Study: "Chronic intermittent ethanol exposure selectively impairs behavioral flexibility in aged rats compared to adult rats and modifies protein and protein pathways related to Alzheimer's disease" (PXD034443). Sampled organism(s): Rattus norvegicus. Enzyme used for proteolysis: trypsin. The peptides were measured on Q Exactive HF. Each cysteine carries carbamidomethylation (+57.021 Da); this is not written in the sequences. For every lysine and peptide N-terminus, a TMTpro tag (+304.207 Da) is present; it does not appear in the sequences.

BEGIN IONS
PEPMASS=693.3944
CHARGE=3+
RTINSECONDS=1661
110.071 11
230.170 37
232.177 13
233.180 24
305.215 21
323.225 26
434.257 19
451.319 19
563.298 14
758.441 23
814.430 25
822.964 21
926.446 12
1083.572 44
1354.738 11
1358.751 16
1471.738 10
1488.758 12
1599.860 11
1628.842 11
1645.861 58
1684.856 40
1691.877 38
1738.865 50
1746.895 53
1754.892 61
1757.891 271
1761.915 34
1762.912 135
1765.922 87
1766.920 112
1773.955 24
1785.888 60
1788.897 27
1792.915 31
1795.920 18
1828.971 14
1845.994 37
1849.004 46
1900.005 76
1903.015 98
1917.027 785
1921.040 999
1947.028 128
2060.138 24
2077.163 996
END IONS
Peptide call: not identified